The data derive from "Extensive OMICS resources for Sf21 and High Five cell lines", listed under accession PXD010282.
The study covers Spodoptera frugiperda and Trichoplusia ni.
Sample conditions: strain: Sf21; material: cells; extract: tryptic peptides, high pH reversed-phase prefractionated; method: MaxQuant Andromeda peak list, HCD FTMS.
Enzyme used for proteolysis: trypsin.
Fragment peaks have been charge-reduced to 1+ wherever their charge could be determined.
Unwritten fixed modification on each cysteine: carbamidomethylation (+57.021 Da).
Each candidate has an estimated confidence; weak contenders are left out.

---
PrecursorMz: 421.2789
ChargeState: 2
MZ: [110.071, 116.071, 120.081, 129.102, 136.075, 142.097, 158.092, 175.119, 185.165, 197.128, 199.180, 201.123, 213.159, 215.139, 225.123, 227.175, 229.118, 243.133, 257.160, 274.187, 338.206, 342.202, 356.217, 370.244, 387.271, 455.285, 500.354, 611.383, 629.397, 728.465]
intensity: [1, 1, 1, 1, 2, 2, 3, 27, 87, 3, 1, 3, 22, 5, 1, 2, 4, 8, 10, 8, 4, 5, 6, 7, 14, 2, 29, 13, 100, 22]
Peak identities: [(629.397, "y5"), (185.165, "a2"), (500.354, "y4"), (175.119, "y1"), (728.465, "y6"), (213.159, "b2"), (387.271, "y3"), (611.383, "y5-H2O"), (257.160, "y2-NH3"), (243.133, "EI internal"), (274.187, "y2"), (370.244, "y3-NH3"), (356.217, "EIL internal"), (342.202, "b3"), (215.139, "EI-CO internal"), (229.118, "VE internal"), (338.206, "EIL-H2O internal"), (201.123, "VE-CO internal"), (158.092, "y1-NH3"), (227.175, "IL internal"), (455.285, "b4"), (225.123, "EI-H2O internal"), (199.180, "IL-CO internal")]
Candidates:
1. LVEILVR: near certain
Mods: none
Intensity explained: 97%
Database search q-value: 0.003
Residues whose order the peaks leave open: none